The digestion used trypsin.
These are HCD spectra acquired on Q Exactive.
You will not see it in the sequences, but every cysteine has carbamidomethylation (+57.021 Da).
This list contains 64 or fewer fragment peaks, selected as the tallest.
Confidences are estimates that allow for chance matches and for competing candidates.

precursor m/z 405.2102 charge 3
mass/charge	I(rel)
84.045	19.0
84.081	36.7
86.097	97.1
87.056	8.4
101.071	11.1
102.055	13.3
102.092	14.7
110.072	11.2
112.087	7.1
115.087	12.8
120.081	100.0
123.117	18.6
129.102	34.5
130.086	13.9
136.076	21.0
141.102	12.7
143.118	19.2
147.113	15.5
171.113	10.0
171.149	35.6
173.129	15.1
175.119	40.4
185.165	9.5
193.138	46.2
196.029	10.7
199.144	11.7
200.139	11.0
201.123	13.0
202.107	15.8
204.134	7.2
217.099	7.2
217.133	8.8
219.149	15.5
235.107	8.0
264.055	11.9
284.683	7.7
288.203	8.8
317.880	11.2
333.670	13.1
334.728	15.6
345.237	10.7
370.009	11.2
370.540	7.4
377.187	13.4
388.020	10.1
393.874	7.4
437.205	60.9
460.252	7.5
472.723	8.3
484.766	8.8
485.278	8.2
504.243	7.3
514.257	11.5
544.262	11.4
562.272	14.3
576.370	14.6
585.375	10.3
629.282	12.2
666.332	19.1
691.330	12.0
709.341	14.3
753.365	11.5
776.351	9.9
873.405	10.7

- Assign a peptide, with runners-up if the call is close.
  VVAAPFDHMAR
Confidence: 0.99

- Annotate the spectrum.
  120.081 [immonium F], 437.205 [y7++], 175.119 [y1], 171.149 [a2], 629.282 [y5], 199.144 [b2], 514.257 [y4], 110.072 [immonium H], 873.405 [y7], 776.351 [y6], 472.723 [y8++], 112.087 [immonium R-NH3]

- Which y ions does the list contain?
  y1, y4, y5, y6, y7 and y8.

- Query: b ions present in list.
  b2.